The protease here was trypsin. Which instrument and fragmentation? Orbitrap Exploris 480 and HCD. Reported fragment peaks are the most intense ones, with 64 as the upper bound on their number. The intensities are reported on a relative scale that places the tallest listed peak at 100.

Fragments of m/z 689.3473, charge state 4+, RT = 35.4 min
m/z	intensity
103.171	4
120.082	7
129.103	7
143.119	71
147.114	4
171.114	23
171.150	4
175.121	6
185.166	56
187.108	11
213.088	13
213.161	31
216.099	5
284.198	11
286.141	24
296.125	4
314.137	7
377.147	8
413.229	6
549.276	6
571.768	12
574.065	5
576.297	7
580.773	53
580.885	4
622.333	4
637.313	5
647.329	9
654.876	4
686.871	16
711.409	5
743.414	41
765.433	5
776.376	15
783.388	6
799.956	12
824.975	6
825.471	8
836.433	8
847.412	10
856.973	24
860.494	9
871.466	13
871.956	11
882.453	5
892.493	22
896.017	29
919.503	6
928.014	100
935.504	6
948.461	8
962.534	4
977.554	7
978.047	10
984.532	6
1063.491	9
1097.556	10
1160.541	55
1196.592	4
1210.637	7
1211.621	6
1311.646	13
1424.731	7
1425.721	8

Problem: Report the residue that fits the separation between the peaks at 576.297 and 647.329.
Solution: Spacing 71.032 -> alanine (A), residue mass 71.037.

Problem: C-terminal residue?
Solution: Arginine (R)

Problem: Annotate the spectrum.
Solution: 175.121 y1 | 413.229 y3 | 576.297 y4 | 647.329 y5 | 776.376 y6 | 847.412 y7 | 948.461 y8 | 1063.491 y9 | 1160.541 y10 | 580.773 y10++ | 637.313 y11++ | 171.114 b2 | 286.141 b3 | 571.768 y10-H2O++ | 143.119 a2 | 296.125 int. PDT-H2O | 314.137 int. PDT | 377.147 int. NFD | 120.082 Imm-F

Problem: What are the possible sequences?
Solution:
* GIDVSQVAHVVNFDIPDTAEAYTHR - very high, 99%

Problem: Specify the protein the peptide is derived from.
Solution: DEAD-box ATP-dependent RNA helicase RhpA (C3Y92_01245, A0A4P6HG71, Solidesulfovibrio carbinolicus), residues 304 to 328.

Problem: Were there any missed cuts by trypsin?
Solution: It has none.

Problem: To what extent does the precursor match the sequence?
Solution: Calculated m/z 689.3425 implies an error of +7.0 ppm.

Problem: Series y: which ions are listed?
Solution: y1, y3, y4, y5, y6, y7, y8, y9, y10 and y11.